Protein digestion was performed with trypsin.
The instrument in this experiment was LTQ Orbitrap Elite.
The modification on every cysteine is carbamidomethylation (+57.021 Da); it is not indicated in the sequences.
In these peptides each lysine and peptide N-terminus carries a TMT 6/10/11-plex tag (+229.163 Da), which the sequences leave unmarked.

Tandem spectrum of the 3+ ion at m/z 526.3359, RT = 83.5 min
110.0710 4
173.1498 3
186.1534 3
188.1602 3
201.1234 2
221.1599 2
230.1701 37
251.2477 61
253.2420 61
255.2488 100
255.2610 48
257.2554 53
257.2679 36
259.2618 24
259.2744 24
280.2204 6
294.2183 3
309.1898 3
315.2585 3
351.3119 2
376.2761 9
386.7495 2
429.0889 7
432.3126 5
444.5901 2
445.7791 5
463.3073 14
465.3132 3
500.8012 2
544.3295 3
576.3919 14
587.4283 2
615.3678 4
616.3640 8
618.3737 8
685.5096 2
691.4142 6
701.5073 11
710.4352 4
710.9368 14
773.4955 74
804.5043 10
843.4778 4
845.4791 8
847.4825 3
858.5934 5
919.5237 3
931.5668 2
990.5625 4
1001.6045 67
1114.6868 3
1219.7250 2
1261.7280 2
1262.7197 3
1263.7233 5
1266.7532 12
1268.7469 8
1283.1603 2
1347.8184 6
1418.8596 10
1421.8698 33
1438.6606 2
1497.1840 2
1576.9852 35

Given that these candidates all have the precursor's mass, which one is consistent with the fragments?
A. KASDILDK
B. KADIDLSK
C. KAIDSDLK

Candidate B.

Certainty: 99%
Assignments: 773.4955 b3; 1001.6045 b5; 230.1701 cleaved tag; 1576.9852 precursor; 463.3073 y2; 576.3919 y3; 804.5043 y5; 376.2761 y1; 691.4142 y4; 990.5625 y7; 1114.6868 b6; 294.2183 b1++; 919.5237 y6; 587.4283 b1